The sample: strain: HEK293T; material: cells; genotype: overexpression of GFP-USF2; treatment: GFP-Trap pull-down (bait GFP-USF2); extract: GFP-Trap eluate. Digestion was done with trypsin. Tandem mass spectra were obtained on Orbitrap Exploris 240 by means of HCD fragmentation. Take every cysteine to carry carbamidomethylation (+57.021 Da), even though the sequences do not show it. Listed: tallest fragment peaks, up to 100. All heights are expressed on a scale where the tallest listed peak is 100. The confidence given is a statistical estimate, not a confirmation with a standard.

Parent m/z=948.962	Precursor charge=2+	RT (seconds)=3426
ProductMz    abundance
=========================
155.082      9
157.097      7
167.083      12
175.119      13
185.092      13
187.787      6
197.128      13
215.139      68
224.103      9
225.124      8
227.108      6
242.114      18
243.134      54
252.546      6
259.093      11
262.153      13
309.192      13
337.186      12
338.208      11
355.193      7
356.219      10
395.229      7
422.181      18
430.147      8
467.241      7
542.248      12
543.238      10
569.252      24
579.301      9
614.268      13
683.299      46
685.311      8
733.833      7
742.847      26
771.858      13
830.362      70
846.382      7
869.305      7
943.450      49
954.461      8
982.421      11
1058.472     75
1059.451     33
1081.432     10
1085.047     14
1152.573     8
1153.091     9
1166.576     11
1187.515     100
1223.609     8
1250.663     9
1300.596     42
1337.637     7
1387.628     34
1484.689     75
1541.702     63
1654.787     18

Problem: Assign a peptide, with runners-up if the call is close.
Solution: ELLGPSLEDLFNFCSR
Match confidence: 99%

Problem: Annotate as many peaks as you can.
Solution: 155.082 [int GP]; 157.097 [int PS-CO]; 167.083 [int PS-H2O]; 175.119 [y1]; 185.092 [int PS]; 215.139 [a2]; 224.103 [int GPS-H2O]; 225.124 [b2-H2O]; 242.114 [int GPS]; 243.134 [b2]; 262.153 [y2]; 338.208 [b3-H2O]; 356.219 [b3]; 395.229 [b4-H2O]; 422.181 [y3]; 542.248 [int PSLED]; 569.252 [y4]; 683.299 [y5]; 685.311 [y11-H2O++]; 733.833 [y12-H2O++]; 742.847 [y12++]; 830.362 [y6]; 943.450 [y7]; 1058.472 [y8]; 1187.515 [y9]; 1300.596 [y10]; 1387.628 [y11]; 1484.689 [y12]; 1541.702 [y13]; 1654.787 [y14]